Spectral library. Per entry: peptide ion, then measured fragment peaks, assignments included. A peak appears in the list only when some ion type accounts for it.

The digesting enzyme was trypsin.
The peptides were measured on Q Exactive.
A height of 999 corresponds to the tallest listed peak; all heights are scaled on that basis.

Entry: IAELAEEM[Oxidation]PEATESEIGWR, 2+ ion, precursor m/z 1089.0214
m/z 175.119: 98 y1
m/z 185.128: 167 b2
m/z 201.086: 70 int(AE)
m/z 314.170: 368 b3
m/z 385.207: 139 int(AELA)
m/z 418.219: 145 y3
m/z 531.302: 72 y4
m/z 747.377: 102 y6
m/z 876.416: 40 y7
m/z 977.468: 122 y8
m/z 1048.501: 133 y9
m/z 1274.598: 999 y11
m/z 1357.633: 88 y12-CH4SO
m/z 1421.633: 101 y12
Confidence: 90%

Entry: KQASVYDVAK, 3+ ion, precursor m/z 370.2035
m/z 130.086: 49 y1-NH3
m/z 136.076: 999 immonium Y
m/z 147.113: 126 y1
m/z 171.112: 12 int(VA)
m/z 187.107: 44 int(SV)
m/z 215.102: 27 int(DV)
m/z 218.150: 197 y2
m/z 240.133: 24 b2-NH3
m/z 279.096: 49 int(YD)
m/z 317.218: 71 y3
m/z 378.165: 39 int(VYD)
m/z 397.220: 66 b4-H2O
m/z 415.228: 30 b4
m/z 432.245: 192 y4
m/z 496.286: 27 b5-H2O
m/z 514.299: 87 b5
m/z 595.309: 131 y5
Confidence: 99%

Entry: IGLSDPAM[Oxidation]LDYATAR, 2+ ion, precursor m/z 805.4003
m/z 143.118: 84 a2
m/z 171.113: 288 b2
m/z 175.120: 185 y1
m/z 201.124: 65 int(LS)
m/z 258.146: 69 int(GLS)
m/z 284.196: 65 b3
m/z 373.172: 178 int(GLSD)
m/z 418.241: 29 y4
m/z 486.257: 32 b5
m/z 530.775: 63 y10-CH4SO 2+
m/z 562.774: 408 y10 2+
m/z 581.305: 336 y5
m/z 696.332: 231 y6
m/z 809.414: 248 y7
m/z 892.455: 106 y8-CH4SO
m/z 956.451: 150 y8
m/z 963.489: 33 y9-CH4SO
m/z 1027.494: 69 y9
m/z 1060.543: 999 y10-CH4SO
m/z 1124.542: 755 y10
m/z 1175.572: 32 y11-CH4SO
m/z 1239.570: 75 y11
m/z 1262.606: 105 y12-CH4SO
m/z 1326.601: 58 y12
Confidence: 99%